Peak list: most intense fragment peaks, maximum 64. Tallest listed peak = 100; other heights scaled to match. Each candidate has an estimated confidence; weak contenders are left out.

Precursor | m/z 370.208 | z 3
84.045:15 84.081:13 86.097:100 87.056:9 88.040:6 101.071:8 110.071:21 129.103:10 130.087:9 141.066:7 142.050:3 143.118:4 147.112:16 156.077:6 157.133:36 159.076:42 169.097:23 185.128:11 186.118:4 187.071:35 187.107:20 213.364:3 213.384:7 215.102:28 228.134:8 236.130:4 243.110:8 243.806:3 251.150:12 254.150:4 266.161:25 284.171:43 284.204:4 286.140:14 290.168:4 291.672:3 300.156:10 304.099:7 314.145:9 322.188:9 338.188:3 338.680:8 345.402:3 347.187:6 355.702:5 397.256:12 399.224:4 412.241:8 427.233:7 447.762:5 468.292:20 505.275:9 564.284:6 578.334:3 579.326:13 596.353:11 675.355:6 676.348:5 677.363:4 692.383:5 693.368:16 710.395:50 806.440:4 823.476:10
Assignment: VDALNQAIHK (0.99)
Calculated monoisotopic mass: 1107.6037 Da; Explained intensity: 84%; Bond coverage: 9 of 9; Order taken from the database: none
Fragment matches: imm L/I = 86.097, y6 = 710.395, y2 = 284.171, int DA-CO = 159.076, int AL-CO = 157.133, int DA = 187.071, b2 = 215.102, y2-H2O = 266.161, imm H = 110.071, a2 = 187.107, y4 = 468.292, y1 = 147.112, y6-NH3 = 693.368, imm Q-NH3 = 84.045, b3 = 286.140, y5-NH3 = 579.326, imm K-NH3 = 84.081, int IH = 251.150, y3 = 397.256, int AL = 185.128, y5 = 596.353, int DAL = 300.156, y7 = 823.476, y1-H2O = 129.103, y1-NH3 = 130.087, int NQA = 314.145, y9²⁺ = 505.275, int AIH = 322.188, imm N = 87.056, int LN = 228.134, imm Q = 101.071, y7²⁺ = 412.241, int NQ = 243.110, int ALNQ = 427.233, y6-NH3²⁺ = 347.187, imm D = 88.040, y6²⁺ = 355.702, y8²⁺ = 447.762, y5-NH3²⁺ = 290.168, b4 = 399.224

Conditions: Biological source: Maribacter sp. MAR_2009_72. Protein digestion was performed with trypsin. Fragmentation by HCD; spectra measured on Q Exactive HF.